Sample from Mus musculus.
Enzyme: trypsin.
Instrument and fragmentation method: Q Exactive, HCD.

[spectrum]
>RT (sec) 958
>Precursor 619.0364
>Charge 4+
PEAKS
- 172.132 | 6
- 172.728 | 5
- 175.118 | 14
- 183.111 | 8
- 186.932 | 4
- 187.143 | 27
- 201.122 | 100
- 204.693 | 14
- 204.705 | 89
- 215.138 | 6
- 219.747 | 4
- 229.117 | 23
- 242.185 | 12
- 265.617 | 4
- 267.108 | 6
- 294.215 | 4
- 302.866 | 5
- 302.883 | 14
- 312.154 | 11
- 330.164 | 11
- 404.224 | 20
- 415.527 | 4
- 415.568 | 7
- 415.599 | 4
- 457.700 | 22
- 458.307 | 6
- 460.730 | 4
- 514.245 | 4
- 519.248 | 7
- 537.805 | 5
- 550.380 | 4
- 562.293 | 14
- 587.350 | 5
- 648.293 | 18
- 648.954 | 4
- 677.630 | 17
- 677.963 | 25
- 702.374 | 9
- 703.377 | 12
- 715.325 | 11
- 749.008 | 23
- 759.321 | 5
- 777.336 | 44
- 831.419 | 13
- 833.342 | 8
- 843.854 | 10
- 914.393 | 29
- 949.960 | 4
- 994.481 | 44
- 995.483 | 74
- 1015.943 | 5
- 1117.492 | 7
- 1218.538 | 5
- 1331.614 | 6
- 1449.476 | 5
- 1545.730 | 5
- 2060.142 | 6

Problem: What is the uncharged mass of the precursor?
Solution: That works out to 2472.116 Da: (m/z − 1.00728) × 4.

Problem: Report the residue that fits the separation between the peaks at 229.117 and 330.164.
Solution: The residue matching the gap of 101.047 is threonine (T), residue mass 101.048.

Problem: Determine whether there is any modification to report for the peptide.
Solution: Yes, it has carbamidomethylation on C12.

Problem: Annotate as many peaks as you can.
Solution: {"201.12": "a2", "777.34": "y6", "914.39": "y7", "187.14": "int LT-CO", "677.96": "y17+++ isotope", "229.12": "b2", "749.01": "y19+++", "457.70": "y7++", "404.22": "y3", "648.29": "y5", "677.63": "y17+++", "175.12": "y1", "330.16": "b3", "312.15": "b3-H2O", "715.33": "y18+++", "843.85": "y14++", "519.25": "y4", "215.14": "int LT", "267.11": "int HE", "759.32": "y6-H2O", "1015.94": "y17++", "514.25": "y8++"}

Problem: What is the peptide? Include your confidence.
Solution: DLTLSTRPEEGC[Carbamidomethyl]SLHEEDTQR 0.99

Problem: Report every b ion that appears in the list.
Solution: b2 and b3.